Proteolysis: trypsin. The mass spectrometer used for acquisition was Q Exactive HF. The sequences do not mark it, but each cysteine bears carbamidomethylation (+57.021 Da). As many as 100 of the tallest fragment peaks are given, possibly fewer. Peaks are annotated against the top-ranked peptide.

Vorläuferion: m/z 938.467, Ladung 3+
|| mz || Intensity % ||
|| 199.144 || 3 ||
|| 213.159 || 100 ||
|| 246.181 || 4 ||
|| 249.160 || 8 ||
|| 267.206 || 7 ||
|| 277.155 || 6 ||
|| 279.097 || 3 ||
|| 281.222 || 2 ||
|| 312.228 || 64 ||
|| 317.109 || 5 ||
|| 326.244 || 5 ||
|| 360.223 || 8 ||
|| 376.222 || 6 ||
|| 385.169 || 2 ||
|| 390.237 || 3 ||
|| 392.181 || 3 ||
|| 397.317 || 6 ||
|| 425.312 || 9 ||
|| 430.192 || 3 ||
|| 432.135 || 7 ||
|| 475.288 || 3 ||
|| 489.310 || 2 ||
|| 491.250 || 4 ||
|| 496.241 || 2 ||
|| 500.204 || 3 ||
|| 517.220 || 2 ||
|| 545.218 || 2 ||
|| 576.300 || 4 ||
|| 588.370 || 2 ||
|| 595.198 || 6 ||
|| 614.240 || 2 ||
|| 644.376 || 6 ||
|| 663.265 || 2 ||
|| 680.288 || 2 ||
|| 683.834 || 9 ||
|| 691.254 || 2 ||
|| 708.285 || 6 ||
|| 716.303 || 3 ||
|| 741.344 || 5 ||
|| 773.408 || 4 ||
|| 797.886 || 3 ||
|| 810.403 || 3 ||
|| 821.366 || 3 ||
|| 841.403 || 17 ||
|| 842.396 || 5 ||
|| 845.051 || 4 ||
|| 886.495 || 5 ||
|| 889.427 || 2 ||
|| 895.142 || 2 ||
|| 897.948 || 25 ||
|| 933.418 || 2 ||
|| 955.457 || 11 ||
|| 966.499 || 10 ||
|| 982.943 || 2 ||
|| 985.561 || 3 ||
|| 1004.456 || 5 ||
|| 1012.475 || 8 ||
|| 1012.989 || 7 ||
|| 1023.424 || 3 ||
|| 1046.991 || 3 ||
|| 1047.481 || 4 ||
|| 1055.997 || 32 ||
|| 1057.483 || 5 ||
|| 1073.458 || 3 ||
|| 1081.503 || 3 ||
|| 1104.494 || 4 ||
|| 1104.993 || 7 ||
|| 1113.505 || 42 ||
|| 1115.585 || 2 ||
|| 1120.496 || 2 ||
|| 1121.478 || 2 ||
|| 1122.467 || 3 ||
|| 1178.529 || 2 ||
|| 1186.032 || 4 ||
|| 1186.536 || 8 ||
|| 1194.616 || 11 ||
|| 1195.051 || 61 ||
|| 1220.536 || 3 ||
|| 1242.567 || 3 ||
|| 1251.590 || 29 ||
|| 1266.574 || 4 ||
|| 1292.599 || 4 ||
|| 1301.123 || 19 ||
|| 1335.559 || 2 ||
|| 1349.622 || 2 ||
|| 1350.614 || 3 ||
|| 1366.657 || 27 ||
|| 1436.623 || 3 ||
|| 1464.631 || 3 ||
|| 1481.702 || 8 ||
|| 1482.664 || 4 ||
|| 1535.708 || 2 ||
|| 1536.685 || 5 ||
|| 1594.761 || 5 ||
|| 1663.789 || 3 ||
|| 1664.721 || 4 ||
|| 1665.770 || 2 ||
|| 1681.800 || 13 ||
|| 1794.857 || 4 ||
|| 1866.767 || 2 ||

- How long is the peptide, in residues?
  25 residues long.

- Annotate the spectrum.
  VV internal = 199.144 | b2 = 213.159 | y2 = 246.181 | LY-CO internal = 249.160 | LY internal = 277.155 | YD internal = 279.097 | b3 = 312.228 | DSN internal = 317.109 | y3 = 360.223 | VLY internal = 376.222 | LYD internal = 392.181 | a4 = 397.317 | b4 = 425.312 | SNDI internal = 430.192 | DSND internal = 432.135 | VVLY internal = 475.288 | VLYD internal = 491.250 | y5 = 576.300 | b5 = 588.370 | y12²⁺ = 683.834 | y13²⁺ = 741.344 | y14²⁺ = 797.886 | y7 = 810.403 | y15²⁺ = 841.403 | y16-NH3²⁺ = 889.427 | y16²⁺ = 897.948 | y17²⁺ = 955.457 | y8 = 966.499 | y18²⁺ = 1012.475 | y19-H2O²⁺ = 1046.991 | y19-NH3²⁺ = 1047.481 | y19²⁺ = 1055.997 | y20-H2O²⁺ = 1104.494 | y20-NH3²⁺ = 1104.993 | y20²⁺ = 1113.505 | y21-H2O²⁺ = 1186.032 | y21-NH3²⁺ = 1186.536 | y10 = 1194.616 | y21²⁺ = 1195.051 | y22-H2O²⁺ = 1242.567 | y22²⁺ = 1251.590 | y11-NH3 = 1292.599 | y23²⁺ = 1301.123 | y12-NH3 = 1349.622 | y12-NH3 13C = 1350.614 | y12 = 1366.657 | y13-NH3 = 1464.631 | y13 = 1481.702 | y14 = 1594.761 | y15-H2O = 1663.789 | y15 = 1681.800 | y16 = 1794.857

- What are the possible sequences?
  LVVLYDSNDISLDGDLDRSFSENVK - confident

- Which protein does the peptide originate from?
  Transketolase (BATR1942_06975, A0ABM5LWU4), residues 179 to 203.

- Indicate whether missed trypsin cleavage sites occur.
  1 skipped, after R18.